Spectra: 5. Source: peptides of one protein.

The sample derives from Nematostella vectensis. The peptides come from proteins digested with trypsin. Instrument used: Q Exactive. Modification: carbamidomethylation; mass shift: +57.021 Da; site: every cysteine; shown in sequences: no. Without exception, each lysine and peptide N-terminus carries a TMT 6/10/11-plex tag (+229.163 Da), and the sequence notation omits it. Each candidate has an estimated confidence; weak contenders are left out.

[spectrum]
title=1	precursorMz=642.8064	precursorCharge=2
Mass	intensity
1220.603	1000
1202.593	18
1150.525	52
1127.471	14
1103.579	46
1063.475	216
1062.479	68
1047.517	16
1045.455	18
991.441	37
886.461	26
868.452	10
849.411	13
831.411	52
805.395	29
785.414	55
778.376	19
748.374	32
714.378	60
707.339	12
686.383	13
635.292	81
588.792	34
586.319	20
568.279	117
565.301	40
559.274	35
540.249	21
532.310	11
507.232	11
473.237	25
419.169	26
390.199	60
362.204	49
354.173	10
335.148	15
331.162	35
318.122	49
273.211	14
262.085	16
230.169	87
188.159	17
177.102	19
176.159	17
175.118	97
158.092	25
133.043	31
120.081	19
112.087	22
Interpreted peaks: 175.118 [y1 +R]; 335.148 [y2 +C]; 507.232 [y4 +AT]; 635.292 [y6 +GA]; 748.374 [y7 +L]; 390.199 [b1 +C]; 707.339 [b4 +M[+15.9949]LG]; 778.376 [b5 +A]; 849.411 [b6 +A]; 158.092 [y1-NH3]; 318.122 [y2-NH3]; 419.169 [y3-NH3]; 831.411 [y8-CH4SO]; 473.237 [b2-CH4SO]; 586.319 [b3-CH4SO]; 714.378 [b5-CH4SO]; 785.414 [b6-CH4SO]; 886.461 [b7-CH4SO]; 362.204 [a1]; 112.087 [imm(R-NH3)]; 133.043 [imm(C(cam))]; 230.169 [whole tag]
Best hit: CM[+15.9949]LGAATCR
Posterior probability: 0.99

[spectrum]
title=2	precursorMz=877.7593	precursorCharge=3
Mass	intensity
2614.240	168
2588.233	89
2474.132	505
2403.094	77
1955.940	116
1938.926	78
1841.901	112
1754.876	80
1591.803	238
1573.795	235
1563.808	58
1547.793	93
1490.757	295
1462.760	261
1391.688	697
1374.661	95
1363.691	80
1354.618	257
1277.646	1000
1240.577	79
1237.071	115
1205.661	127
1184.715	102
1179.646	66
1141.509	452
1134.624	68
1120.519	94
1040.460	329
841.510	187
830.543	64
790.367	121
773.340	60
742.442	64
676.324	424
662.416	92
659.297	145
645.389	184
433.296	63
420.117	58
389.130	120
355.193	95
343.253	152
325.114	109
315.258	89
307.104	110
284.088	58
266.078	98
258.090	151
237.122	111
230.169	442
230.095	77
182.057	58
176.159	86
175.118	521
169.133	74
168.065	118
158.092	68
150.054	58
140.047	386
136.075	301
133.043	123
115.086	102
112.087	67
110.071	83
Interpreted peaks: 175.118 [y1 +R]; 676.324 [y5]; 790.367 [y6 +N]; 1040.460 [y8 +YS]; 1141.509 [y9 +T]; 1240.577 [y10 +V]; 1354.618 [y11 +N]; 343.253 [b1 +I]; 662.416 [b3 +YR]; 1277.646 [b9]; 1391.688 [b10 +N]; 1490.757 [b11 +V]; 1591.803 [b12 +T]; 1754.876 [b13 +Y]; 1841.901 [b14 +S]; 1955.940 [b15 +N]; 158.092 [y1-NH3]; 659.297 [y5-NH3]; 773.340 [y6-NH3]; 645.389 [b3-NH3]; 742.442 [b4-NH3]; 841.510 [b5-NH3]; 1374.661 [b10-NH3]; 1573.795 [b12-H2O]; 1938.926 [b15-NH3]; 315.258 [a1]; 1363.691 [a10]; 1462.760 [a11]; 1563.808 [a12]; 230.095 [internal PC-CO]; 258.090 [internal PC]; 389.130 [internal PCM]; 420.117 [internal CGSD]; 112.087 [imm(R-NH3)]; 133.043 [imm(C(cam))]; 136.075 [imm(Y)]; 230.169 [whole tag]
Best hit: IYRPVCGSDNVTYSNPCMLR
Posterior probability: 0.99

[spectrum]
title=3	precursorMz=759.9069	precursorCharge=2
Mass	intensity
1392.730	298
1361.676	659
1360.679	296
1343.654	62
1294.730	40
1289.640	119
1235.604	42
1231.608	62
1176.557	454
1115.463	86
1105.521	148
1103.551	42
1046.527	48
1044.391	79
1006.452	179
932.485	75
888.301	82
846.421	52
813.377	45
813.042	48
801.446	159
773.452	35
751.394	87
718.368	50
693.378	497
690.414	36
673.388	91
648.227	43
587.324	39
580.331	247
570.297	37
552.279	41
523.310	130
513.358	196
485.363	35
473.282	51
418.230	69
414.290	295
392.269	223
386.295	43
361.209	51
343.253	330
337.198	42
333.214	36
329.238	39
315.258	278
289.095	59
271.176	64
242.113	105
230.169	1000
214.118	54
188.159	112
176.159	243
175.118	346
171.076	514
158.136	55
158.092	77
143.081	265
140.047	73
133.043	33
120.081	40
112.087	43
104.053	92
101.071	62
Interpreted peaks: 175.118 [y1 +R]; 473.282 [y4 +GQL]; 587.324 [y5 +N]; 718.368 [y6 +M]; 846.421 [y7 +Q]; 1006.452 [y8 +C]; 1105.521 [y9 +V]; 1176.557 [y10 +A]; 343.253 [b1 +I]; 414.290 [b2 +A]; 513.358 [b3 +V]; 673.388 [b4 +C]; 801.446 [b5 +Q]; 932.485 [b6 +M]; 1046.527 [b7 +N]; 1103.551 [b8 +G]; 1231.608 [b9 +Q]; 158.092 [y1-NH3]; 271.176 [y2-NH3]; 570.297 [y5-NH3]; 315.258 [a1]; 386.295 [a2]; 485.363 [a3]; 773.452 [a5]; 751.394 [parent-NH3^2]; 101.071 [imm(Q)]; 104.053 [imm(M)]; 112.087 [imm(R-NH3)]; 133.043 [imm(C(cam))]; 230.169 [whole tag]
Best hit: IAVCQMNGQLR
Posterior probability: 0.99

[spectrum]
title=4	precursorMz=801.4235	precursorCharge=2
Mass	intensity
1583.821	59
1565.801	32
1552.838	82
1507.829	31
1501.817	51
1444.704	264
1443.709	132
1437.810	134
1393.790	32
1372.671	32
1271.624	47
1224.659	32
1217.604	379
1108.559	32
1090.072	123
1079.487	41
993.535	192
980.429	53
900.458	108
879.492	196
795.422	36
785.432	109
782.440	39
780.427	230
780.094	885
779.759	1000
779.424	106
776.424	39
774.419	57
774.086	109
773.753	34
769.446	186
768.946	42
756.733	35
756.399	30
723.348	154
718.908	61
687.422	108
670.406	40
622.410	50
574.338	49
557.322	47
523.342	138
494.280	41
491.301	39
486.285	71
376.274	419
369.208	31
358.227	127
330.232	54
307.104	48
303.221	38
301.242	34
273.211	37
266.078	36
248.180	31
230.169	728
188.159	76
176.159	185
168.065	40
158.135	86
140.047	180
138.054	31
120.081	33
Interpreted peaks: 376.274 [y1 +K]; 523.342 [y2 +F]; 622.410 [y3 +V]; 782.440 [y4 +C]; 879.492 [y5 +P]; 993.535 [y6 +N]; 1108.559 [y7 +D]; 1271.624 [y8 +Y]; 494.280 [b2 +TY]; 723.348 [b4 +DN]; 980.429 [b6 +PC]; 303.221 [a1]; 120.081 [imm(F)]; 230.169 [whole tag]
Best hit: TYDNPCVFK
Posterior probability: 0.99

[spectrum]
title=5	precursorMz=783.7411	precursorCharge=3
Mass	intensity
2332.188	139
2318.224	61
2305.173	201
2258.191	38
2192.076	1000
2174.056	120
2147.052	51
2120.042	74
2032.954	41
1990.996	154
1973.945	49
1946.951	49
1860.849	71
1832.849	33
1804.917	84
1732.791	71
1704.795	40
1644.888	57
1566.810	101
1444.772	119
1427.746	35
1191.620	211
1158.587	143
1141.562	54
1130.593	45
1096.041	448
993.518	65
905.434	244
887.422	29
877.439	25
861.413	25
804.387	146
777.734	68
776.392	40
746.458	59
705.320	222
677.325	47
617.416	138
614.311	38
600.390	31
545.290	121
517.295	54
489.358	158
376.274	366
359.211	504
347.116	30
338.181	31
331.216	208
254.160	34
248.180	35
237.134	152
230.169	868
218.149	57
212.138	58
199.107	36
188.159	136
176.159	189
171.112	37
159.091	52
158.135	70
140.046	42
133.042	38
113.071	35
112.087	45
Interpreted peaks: 376.274 [y1 +K]; 489.358 [y2 +L]; 617.416 [y3 +Q]; 746.458 [y4 +E]; 993.518 [y6 +SC]; 1191.620 [y8 +PT]; 1444.772 [y10 +PR]; 1644.888 [y12 +VT]; 1804.917 [y13 +C]; 1990.996 [y14 +W]; 359.211 [b1 +E]; 545.290 [b2 +W]; 705.320 [b3 +C]; 804.387 [b4 +V]; 905.434 [b5 +T]; 1158.587 [b7 +PR]; 1732.791 [b12]; 1860.849 [b13 +Q]; 1973.945 [b14 +L]; 600.390 [y3-NH3]; 1427.746 [y10-NH3]; 887.422 [b5-H2O]; 1141.562 [b7-NH3]; 331.216 [a1]; 517.295 [a2]; 677.325 [a3]; 776.392 [a4]; 877.439 [a5]; 1130.593 [a7]; 1704.795 [a12]; 1832.849 [a13]; 777.734 [parent-H2O^3]; 171.112 [internal TP-CO]; 199.107 [internal TP]; 254.160 [internal PR]; 347.116 [internal WC]; 112.087 [imm(R-NH3)]; 133.042 [imm(C(cam))]; 159.091 [imm(W)]; 230.169 [whole tag]
Best hit: EWCVTPRPTSCEQLK
Posterior probability: 0.99

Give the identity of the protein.
Kazal-like domain-containing protein (NEMVEDRAFT_v1g205537, A7S1Y8).

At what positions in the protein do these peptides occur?
CMLGAATCR (102-110), IYRPVCGSDNVTYSNPCMLR (137-156), TYDNPCVFK (198-206), IAVCQMNGQLR (257-267), EWCVTPRPTSCEQLK (404-418).

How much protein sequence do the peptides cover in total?
Sequence coverage is 12% (64 of 541 residues).